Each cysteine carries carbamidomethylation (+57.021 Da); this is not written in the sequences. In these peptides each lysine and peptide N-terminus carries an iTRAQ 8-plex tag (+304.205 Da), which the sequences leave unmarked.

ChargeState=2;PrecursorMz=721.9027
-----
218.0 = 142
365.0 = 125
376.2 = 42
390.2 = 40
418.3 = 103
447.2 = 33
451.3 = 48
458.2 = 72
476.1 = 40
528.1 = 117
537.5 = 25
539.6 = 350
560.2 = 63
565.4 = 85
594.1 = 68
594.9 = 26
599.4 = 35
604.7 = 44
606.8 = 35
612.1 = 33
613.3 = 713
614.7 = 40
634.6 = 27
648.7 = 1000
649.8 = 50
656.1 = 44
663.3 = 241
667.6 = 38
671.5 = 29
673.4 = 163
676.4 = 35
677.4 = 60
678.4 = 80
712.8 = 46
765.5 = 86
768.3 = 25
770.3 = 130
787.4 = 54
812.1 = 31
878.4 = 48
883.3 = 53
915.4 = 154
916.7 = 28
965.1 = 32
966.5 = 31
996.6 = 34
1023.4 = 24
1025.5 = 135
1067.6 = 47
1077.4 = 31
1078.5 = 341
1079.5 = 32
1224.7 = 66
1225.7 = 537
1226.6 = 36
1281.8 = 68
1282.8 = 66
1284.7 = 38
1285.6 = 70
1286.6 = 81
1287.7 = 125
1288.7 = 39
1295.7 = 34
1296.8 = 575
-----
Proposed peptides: {"AALLNQYFAQ": "99%"}
Modified residues: only the fixed ones
Error: +2.5 ppm
Matched intensity: 38%
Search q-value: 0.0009
Protein match: Glutamate--tRNA ligase, cytoplasmic (GUS1, P46655)
Protein positions: 221-230
Specificity: one end was not made by the enzyme
Explained peaks: 218.0 = y2; 365.0 = y3; 376.2 = b1; 447.2 = b2; 528.1 = y4; 560.2 = b3; 673.4 = b4; 712.8 = prec-H2O++; 770.3 = y6; 787.4 = b5; 883.3 = y7; 915.4 = b6; 996.6 = y8; 1067.6 = y9; 1078.5 = b7; 1079.5 = b7 isotope; 1225.7 = b8; 1226.6 = b8 isotope; 1296.8 = b9

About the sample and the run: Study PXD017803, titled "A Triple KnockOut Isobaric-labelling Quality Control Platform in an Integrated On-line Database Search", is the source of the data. The sample was obtained from Saccharomyces cerevisiae. The digesting enzyme was trypsin. Precursor fragmentation: CID. Fragment masses are of low resolution, good to about 0.5 m/z.